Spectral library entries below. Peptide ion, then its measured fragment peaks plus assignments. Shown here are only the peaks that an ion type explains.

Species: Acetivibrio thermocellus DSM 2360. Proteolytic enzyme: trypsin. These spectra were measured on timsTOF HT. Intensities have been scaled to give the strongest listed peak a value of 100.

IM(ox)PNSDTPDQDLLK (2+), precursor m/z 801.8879
(261.127; 31) [b2],(373.282; 5) [y3],(414.159; 6) [internal PNSD],(488.309; 2) [y4],(515.206; 3) [internal PNSDT],(569.253; 2) [internal PDQDL],(616.363; 6) [y5],(662.819; 3) [y12-H2O 2+],(663.324; 13) [y12-NH3 2+],(671.827; 100) [y12 2+],
(713.345; 3) [y13-CH4SO 2+],(736.840; 3) [y13-NH3 2+],(745.344; 10) [y13 2+],(769.885; 5) [precursor-CH4SO 2+],(775.329; 3) [b7],(793.373; 6) [precursor-NH3 2+],(793.872; 8) [precursor-NH3 2+ isotope],(828.443; 17) [y7],(929.489; 9) [y8],(1044.524; 5) [y9],
(1131.553; 3) [y10],(1245.597; 5) [y11],(1325.626; 3) [y12-NH3],(1342.643; 25) [y12]
Probability: 99%

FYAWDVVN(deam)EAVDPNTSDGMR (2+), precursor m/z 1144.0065
(311.139; 22) [b2],(363.183; 29) [y3],(382.175; 20) [b3],(565.243; 31) [y5],(568.253; 22) [b4],(683.281; 42) [b5],(780.323; 18) [y7],(782.350; 50) [b6],(877.384; 100) [y8],(881.420; 32) [b7],
(992.407; 77) [y9],(1125.483; 19) [b9],(1135.002; 24) [precursor-H2O 2+],(1135.491; 42) [precursor-NH3 2+],(1406.594; 26) [y13]
Probability: 90%
Close rivals: FYAWDVVNEAVDPNTSDGMR isolated at M+1, 5%

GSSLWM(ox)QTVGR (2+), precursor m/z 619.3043
(214.084; 14) [b3-H2O],(232.088; 11) [b3],(232.141; 15) [y2],(300.171; 12) [internal LW],(314.182; 5) [y3-NH3],(317.183; 10) [a4],(327.168; 12) [b4-H2O],(331.208; 12) [y3],(334.122; 5) [internal WM(ox)],(345.175; 19) [b4],
(354.183; 4) [y6 2+],(369.192; 6) [internal SLW-H2O],(387.200; 7) [internal SLW],(432.257; 30) [y4],(438.703; 6) [y7-NH3 2+],(447.219; 30) [y7 2+],(471.760; 5) [y8-CH4SO 2+],(503.760; 7) [y8 2+],(513.250; 8) [b5-H2O],(531.256; 16) [b5],
(538.272; 7) [y9-H2O 2+],(543.292; 10) [y5-NH3],(547.280; 5) [y9 2+],(547.777; 5) [y9 2+ isotope],(560.314; 65) [y5],(587.301; 8) [precursor-CH4SO 2+],(610.298; 6) [precursor-H2O 2+],(643.351; 27) [y6-CH4SO],(650.300; 5) [a6],(660.282; 5) [b6-H2O],
(678.288; 10) [b6],(690.324; 5) [y6-NH3],(707.348; 100) [y6],(829.430; 35) [y7-CH4SO],(875.417; 7) [y7-H2O],(876.400; 5) [y7-NH3],(893.427; 88) [y7],(942.519; 6) [y8-CH4SO],(1006.514; 9) [y8]
Probability: 99%

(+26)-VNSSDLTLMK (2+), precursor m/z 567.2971
(240.134; 31) [b2],(309.153; 12) [b3-H2O],(327.167; 16) [b3],(492.283; 15) [y4],(512.197; 43) [b5-NH3],(605.366; 21) [y5],(720.396; 10) [y6],(725.346; 12) [b7-H2O],(743.354; 10) [b7],(807.425; 24) [y7],
(894.459; 100) [y8],(1008.492; 12) [y9]
Probability: 85%